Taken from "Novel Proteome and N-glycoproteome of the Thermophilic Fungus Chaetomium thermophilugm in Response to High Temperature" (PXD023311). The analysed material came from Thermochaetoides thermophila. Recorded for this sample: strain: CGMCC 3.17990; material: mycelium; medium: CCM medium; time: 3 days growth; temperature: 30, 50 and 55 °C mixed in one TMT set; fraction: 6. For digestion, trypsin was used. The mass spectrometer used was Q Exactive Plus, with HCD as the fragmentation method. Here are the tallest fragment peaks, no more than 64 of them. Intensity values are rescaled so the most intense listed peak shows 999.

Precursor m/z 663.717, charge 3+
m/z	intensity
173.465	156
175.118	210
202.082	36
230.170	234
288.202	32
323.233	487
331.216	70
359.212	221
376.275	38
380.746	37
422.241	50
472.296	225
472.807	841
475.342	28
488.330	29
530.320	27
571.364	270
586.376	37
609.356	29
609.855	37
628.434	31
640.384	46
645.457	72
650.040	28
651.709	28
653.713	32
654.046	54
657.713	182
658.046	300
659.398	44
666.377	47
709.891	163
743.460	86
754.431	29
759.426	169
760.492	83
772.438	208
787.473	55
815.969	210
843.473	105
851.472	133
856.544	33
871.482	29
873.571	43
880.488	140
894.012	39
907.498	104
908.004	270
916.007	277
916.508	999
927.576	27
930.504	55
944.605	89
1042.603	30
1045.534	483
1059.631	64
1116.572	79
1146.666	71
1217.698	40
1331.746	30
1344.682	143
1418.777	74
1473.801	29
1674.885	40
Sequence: [TMT6plex]-ELVSNASDALDK[TMT6plex]IR
Confidence: 99%
Next best: none found
Intensity explained: 71%; Bonds covered: 13 of 13; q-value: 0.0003; From protein: Heat shock protein hsp90-like protein (CTHT_0068330, G0SH15); Taxon: Chaetomium thermophilum; Precursor neutral mass: 1988.129 Da; Stretches of unproven order: none
Assigned peaks:
173.465	156	n/a
175.118	210	y1
202.082	36	internal SN
230.170	234	tag ion
288.202	32	y2
323.233	487	y3^2
331.216	70	a1
359.212	221	b1
376.275	38	n/a
380.746	37	y4^2
422.241	50	n/a
472.296	225	b2
472.807	841	y6^2
475.342	28	n/a
488.330	29	n/a
530.320	27	y7^2
571.364	270	b3
586.376	37	internal LDK[TMT6plex]
609.356	29	y9^2
609.855	37	y9^2 M+1
628.434	31	y3-NH3
640.384	46	b4-H2O
645.457	72	y3
650.040	28	n/a
651.709	28	n/a
653.713	32	n/a
654.046	54	n/a
657.713	182	p-H2O^3
658.046	300	p-NH3^3
659.398	44	n/a
666.377	47	y10^2
709.891	163	y11^2
743.460	86	y4-NH3
754.431	29	b5-H2O
759.426	169	y12^2
760.492	83	y4
772.438	208	b5
787.473	55	n/a
815.969	210	y13^2
843.473	105	b6
851.472	133	b12^2
856.544	33	y5-NH3
871.482	29	n/a
873.571	43	y5
880.488	140	n/a
894.012	39	n/a
907.498	104	n/a
908.004	270	n/a
916.007	277	n/a
916.508	999	n/a
927.576	27	y6-NH3
930.504	55	b7
944.605	89	y6
1042.603	30	y7-NH3
1045.534	483	b8
1059.631	64	y7
1116.572	79	b9
1146.666	71	y8
1217.698	40	y9
1331.746	30	y10
1344.682	143	b11
1418.777	74	y11
1473.801	29	n/a
1674.885	40	n/a